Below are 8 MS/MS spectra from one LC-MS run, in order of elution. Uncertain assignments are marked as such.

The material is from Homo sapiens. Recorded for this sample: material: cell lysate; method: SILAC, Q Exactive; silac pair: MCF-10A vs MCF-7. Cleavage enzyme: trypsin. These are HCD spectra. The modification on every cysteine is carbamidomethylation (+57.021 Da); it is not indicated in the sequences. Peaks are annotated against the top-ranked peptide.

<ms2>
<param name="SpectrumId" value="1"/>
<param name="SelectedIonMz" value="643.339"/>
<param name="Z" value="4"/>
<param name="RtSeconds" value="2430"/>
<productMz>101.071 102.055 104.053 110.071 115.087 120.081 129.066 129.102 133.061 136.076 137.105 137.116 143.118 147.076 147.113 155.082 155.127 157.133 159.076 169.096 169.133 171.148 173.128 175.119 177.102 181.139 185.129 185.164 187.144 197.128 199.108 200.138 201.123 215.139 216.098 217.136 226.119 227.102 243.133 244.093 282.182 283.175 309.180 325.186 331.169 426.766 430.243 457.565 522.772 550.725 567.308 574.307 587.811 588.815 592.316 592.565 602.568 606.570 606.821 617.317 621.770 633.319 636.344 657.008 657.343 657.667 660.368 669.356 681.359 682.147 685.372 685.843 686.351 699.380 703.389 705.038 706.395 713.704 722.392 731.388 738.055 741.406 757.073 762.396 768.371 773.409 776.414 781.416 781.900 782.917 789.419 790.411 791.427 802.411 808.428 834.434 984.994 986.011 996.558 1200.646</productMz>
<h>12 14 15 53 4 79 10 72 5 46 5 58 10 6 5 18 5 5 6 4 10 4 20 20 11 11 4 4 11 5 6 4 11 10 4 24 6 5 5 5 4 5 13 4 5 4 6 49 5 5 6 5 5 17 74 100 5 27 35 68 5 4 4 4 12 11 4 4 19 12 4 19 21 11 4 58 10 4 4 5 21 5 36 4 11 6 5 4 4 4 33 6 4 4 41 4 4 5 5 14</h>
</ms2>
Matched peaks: 175.119 y1 | 762.396 y8 | 588.815 y13++ | 617.317 y14++ | 685.843 y15++ | 457.565 y15+++ | 834.434 y18++ | 681.359 y21+++ | 705.038 y22+++ | 738.055 y23+++ | 757.073 y24+++ | 789.419 y25+++ | 808.428 y26+++ | 606.570 y26++++ | 1200.646 b12 | 669.356 b13++ | 592.316 b12-NH3++ | 177.102 a2 | 155.082 int(GP) | 159.076 int(SA) | 169.096 int(AP) | 173.128 int(SI-CO) | 201.123 int(SI) | 325.186 int(PGVA) | 110.071 imm(H) | 120.081 imm(F) | 606.821 y26++++ 13C | 686.351 y15++ 13C
Ranked matches:
1. FGPGVAFRAPSIHGGSGGRGVSVSSAR, 0.90

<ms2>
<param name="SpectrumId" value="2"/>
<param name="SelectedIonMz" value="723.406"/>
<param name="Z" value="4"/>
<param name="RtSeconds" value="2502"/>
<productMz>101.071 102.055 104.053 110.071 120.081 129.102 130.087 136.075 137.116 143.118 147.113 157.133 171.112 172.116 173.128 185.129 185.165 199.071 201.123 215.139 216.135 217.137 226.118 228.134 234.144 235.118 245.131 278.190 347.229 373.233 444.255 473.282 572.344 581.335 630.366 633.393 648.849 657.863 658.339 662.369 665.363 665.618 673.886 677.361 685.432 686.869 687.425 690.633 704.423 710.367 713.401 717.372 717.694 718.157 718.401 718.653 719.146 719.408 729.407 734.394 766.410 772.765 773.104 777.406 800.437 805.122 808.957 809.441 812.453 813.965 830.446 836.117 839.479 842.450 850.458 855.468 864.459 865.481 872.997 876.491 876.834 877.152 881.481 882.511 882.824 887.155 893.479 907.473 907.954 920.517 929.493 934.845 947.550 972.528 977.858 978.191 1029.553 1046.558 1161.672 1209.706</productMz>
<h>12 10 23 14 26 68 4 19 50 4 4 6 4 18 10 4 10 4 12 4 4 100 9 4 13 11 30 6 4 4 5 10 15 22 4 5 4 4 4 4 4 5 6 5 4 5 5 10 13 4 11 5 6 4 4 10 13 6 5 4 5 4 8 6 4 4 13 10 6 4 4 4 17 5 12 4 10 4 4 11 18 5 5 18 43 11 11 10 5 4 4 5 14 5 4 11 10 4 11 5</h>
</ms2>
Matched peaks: 147.113 y1 | 234.144 y2 | 347.229 y3 | 633.393 y6 | 704.423 y7 | 947.550 y9 | 1161.672 y11 | 581.335 y11++ | 687.425 y13++ | 808.957 y16++ | 872.997 y17++ | 772.765 y22+++ | 839.479 y24+++ | 882.511 y25+++ | 245.131 b2 | 1046.558 b9 | 1029.553 b19++ | 729.407 b20+++ | 129.102 y1-H2O | 130.087 y1-NH3 | 216.135 y2-H2O | 572.344 y11-H2O++ | 800.437 y16-NH3++ | 217.137 a2 | 718.653 prec-H2O++++ | 101.071 imm(Q) | 102.055 imm(E) | 104.053 imm(M) | 773.104 y22+++ 13C
Ranked matches:
1. MIESLTKDKVQAGDVITIDKATGKISK as its M+1 isotope, 0.90

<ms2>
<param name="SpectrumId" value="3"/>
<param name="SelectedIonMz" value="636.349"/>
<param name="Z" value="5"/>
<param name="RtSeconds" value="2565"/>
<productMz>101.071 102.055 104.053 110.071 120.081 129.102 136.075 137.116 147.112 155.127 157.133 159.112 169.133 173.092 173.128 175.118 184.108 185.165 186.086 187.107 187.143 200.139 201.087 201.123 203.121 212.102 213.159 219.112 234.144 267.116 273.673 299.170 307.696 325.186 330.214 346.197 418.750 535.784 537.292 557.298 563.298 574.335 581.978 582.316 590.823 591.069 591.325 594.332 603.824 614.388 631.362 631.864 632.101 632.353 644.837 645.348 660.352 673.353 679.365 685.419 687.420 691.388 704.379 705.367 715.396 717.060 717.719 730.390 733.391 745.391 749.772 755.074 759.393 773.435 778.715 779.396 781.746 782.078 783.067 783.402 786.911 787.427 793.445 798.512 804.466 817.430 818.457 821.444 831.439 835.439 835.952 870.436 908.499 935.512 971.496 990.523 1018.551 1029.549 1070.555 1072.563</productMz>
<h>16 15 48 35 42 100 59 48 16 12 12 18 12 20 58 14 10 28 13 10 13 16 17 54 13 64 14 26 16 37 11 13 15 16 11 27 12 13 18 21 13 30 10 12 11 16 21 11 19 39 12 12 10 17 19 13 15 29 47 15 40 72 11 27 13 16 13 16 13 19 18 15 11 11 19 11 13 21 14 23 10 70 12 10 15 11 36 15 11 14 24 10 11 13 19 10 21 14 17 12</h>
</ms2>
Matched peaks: 147.112 y1 | 594.332 y5 | 691.388 y6 | 346.197 y6++ | 804.466 y7 | 935.512 y8 | 1072.563 y9 | 715.396 y12++ | 908.499 y16++ | 660.352 y17+++ | 1018.551 y18++ | 679.365 y18+++ | 717.060 y19+++ | 755.074 y20+++ | 787.427 y21+++ | 574.335 b5 | 687.420 b6 | 818.457 b7 | 1029.549 b9 | 129.102 y1-H2O | 557.298 b5-NH3 | 591.325 b11-H2O++ | 673.353 b12-NH3++ | 299.170 int(GQI) | 325.186 int(PNI) | 101.071 imm(Q) | 104.053 imm(M) | 110.071 imm(H) | 120.081 imm(F) | 136.075 imm(Y)
Ranked matches:
1. FKGQILMPNIGYGSNKKTKHMLPSGFRK, 0.99

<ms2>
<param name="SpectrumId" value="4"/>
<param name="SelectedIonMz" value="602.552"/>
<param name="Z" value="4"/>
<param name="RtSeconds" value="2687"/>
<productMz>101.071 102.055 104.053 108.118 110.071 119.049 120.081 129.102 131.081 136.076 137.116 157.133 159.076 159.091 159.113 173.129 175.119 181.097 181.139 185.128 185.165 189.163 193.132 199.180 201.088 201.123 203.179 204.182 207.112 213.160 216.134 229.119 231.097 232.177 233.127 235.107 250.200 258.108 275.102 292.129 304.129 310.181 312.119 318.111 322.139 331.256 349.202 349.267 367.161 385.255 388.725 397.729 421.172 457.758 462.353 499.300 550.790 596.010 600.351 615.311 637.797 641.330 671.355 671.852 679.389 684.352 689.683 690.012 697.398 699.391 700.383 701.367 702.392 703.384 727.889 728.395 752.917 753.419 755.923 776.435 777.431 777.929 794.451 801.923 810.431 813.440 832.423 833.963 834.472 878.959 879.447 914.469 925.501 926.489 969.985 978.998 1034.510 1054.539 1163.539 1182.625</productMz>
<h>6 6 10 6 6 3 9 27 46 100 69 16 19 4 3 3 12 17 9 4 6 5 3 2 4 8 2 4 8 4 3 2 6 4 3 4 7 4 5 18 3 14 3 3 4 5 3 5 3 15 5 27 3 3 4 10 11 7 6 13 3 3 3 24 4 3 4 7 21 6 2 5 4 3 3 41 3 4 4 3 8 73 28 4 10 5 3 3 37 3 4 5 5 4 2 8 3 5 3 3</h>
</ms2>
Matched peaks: 175.119 y1 | 385.255 y3 | 193.132 y3++ | 499.300 y4 | 600.351 y5 | 697.398 y6 | 349.202 y6++ | 794.451 y7 | 397.729 y7++ | 925.501 y8 | 1054.539 y9 | 1182.625 y10 | 755.923 y13++ | 813.440 y14++ | 878.959 y15++ | 914.469 y16++ | 978.998 y17++ | 159.076 b2 | 322.139 b3 | 679.389 y6-H2O | 776.435 y7-H2O | 777.431 y7-NH3 | 388.725 y7-H2O++ | 969.985 y17-H2O++ | 1034.510 y18-NH3++ | 304.129 b3-H2O | 131.081 a2 | 318.111 int(AMD) | 421.172 int(YQE) | 101.071 imm(Q) | 102.055 imm(E) | 104.053 imm(M) | 136.076 imm(Y)
Ranked matches:
1. SAYQEAMDISKKEMPPTNPIR as its M+1 isotope, 0.90

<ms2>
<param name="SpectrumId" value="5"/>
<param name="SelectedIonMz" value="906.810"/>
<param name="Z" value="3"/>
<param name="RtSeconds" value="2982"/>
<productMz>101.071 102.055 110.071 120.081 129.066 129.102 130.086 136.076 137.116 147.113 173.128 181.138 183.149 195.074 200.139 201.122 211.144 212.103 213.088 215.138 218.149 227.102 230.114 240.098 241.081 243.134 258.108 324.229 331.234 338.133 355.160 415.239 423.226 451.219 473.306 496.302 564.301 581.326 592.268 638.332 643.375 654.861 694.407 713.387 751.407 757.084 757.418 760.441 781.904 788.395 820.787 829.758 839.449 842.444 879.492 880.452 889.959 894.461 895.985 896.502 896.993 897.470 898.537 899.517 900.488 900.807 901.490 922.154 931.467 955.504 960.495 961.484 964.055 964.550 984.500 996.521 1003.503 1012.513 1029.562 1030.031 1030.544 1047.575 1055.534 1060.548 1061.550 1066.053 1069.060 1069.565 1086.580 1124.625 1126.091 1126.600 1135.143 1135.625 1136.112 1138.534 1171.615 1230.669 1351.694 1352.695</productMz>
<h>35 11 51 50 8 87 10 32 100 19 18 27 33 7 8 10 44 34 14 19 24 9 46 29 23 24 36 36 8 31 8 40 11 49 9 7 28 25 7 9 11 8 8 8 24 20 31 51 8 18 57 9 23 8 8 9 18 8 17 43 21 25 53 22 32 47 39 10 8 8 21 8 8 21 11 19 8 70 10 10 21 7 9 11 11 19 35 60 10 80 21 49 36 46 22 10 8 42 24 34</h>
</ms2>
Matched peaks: 147.113 y1 | 218.149 y2 | 331.234 y3 | 473.306 y5 | 898.537 y10 | 1124.625 y12 | 889.959 y18++ | 1012.513 y21++ | 1069.060 y22++ | 1230.669 y25++ | 258.108 b2 | 355.160 b3 | 581.326 b5 | 694.407 b6 | 129.102 y1-H2O | 130.086 y1-NH3 | 200.139 y2-H2O | 201.122 y2-NH3 | 931.467 y19-H2O++ | 1003.503 y21-H2O++ | 1060.548 y22-NH3++ | 240.098 b2-H2O | 241.081 b2-NH3 | 338.133 b3-NH3 | 451.219 b4-NH3 | 564.301 b5-NH3 | 788.395 b15-H2O++ | 101.071 a1 | 230.114 a2 | 900.488 prec-H2O+++ | 900.807 prec-NH3+++ | 324.229 int(PLL) | 102.055 imm(E) | 110.071 imm(H) | 1069.565 y22++ 13C
Ranked matches:
1. QEPLLIGSTKSNMGHPEPASGLAALAK as its M+1 isotope, 0.70
2. Q[Deamidated]EPLLIGSTKSNMGHPEPASGLAALAK, 0.10
3. QEPLLIGSTKSN[Deamidated]MGHPEPASGLAALAK, 0.05

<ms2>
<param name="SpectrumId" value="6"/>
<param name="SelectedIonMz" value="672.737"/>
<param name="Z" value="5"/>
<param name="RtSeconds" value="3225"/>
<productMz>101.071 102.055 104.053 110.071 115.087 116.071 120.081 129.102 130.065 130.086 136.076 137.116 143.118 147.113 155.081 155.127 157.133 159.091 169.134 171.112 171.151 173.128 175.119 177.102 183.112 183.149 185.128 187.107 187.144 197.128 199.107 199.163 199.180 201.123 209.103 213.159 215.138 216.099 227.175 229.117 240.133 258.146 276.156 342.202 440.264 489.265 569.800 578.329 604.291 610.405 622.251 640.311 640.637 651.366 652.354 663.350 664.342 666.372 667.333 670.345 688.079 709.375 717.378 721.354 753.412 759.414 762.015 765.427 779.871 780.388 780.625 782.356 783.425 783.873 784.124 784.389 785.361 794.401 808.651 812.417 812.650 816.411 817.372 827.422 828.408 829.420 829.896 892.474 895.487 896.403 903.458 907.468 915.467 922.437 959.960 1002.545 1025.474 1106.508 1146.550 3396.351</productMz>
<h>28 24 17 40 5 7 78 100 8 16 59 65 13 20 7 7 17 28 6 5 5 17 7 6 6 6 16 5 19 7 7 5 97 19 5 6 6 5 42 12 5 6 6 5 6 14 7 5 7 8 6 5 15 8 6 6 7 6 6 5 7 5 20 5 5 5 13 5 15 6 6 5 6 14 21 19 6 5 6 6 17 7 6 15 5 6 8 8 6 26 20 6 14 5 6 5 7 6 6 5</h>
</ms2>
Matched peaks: 147.113 y1 | 276.156 y2 | 489.265 y4 | 604.291 y5 | 717.378 y6 | 903.458 y7 | 1146.550 y9 | 640.637 y15+++ | 1106.508 y17++ | 785.361 y19+++ | 227.175 b2 | 610.405 b5 | 129.102 y1-H2O | 130.086 y1-NH3 | 258.146 y2-H2O | 199.180 a2 | 101.071 imm(Q) | 102.055 imm(E) | 104.053 imm(M) | 110.071 imm(H) | 120.081 imm(F) | 136.076 imm(Y) | 159.091 imm(W)
Ranked matches:
1. ILLRNPGNQAAYEHFETMKN[Deamidated]QWIDNVEK, 0.35
2. ILLRNPGNQAAYEHFETMKNQWIDNVEK as its M+1 isotope, 0.30
3. ILLRNPGNQAAYEHFETMKNQ[Deamidated]WIDNVEK, 0.20
4. ILLRNPGN[Deamidated]QAAYEHFETMKNQWIDNVEK, 0.05

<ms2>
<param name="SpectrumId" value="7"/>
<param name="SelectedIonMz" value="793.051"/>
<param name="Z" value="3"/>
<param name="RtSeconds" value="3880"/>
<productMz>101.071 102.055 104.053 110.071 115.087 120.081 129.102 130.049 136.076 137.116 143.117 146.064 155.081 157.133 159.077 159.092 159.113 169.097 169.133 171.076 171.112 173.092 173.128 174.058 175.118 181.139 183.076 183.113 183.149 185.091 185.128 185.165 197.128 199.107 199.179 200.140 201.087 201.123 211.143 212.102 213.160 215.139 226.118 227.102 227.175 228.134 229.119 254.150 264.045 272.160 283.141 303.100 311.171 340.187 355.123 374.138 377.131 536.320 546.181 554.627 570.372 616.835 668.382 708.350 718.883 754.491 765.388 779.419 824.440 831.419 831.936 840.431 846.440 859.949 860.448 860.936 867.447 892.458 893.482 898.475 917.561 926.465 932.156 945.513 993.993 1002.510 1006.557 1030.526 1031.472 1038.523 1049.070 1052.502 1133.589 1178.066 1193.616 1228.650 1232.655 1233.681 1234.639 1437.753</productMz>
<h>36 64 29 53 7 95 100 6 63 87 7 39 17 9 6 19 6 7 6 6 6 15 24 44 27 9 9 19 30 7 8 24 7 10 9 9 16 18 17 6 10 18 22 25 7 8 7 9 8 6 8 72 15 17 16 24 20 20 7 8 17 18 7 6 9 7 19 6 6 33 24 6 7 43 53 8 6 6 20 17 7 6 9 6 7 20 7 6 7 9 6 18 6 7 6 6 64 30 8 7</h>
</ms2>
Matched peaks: 175.118 y1 | 536.320 y4 | 765.388 y6 | 893.482 y7 | 1006.557 y8 | 1232.655 y10 | 616.835 y10++ | 718.883 y12++ | 859.949 y15++ | 101.071 imm(Q) | 102.055 imm(E) | 104.053 imm(M) | 120.081 imm(F) | 860.448 y15++ 13C
Ranked matches:
1. [Carbamyl]-MEANGLGPQGFPELKNDTFLR, 0.90

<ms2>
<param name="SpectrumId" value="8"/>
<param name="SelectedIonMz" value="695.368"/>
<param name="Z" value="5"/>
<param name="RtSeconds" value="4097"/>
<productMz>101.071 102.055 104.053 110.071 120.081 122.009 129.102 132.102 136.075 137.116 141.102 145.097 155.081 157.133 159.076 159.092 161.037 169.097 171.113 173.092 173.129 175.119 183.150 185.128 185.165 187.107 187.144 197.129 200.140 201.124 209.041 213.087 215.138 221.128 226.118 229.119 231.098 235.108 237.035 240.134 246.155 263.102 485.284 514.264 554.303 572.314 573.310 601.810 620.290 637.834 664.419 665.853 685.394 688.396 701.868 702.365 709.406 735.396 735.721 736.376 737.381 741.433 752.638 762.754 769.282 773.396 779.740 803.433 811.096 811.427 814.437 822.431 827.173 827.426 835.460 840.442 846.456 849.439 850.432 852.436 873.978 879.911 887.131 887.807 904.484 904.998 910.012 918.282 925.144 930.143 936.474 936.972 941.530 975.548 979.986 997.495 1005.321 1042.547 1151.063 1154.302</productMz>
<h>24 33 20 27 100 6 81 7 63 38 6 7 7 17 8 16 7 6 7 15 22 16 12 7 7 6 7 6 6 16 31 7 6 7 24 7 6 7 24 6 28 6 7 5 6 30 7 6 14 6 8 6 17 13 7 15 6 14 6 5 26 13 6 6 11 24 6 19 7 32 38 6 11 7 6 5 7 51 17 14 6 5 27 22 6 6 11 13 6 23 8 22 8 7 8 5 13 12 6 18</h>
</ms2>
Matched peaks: 175.119 y1 | 246.155 y2 | 601.810 y10++ | 701.868 y12++ | 737.381 y13++ | 773.396 y20+++ | 811.096 y21+++ | 849.439 y22+++ | 887.131 y23+++ | 930.143 y24+++ | 485.284 b4 | 572.314 b5 | 685.394 b6 | 814.437 b7 | 1042.547 b9 | 936.474 b16++ | 941.530 y8-H2O | 1151.063 y20-NH3++ | 554.303 b5-H2O | 514.264 int(REVE) | 101.071 imm(Q) | 102.055 imm(E) | 104.053 imm(M)
Ranked matches:
1. RTVQSLEIDLDSMRNLKASLENSLREVEAR, 0.90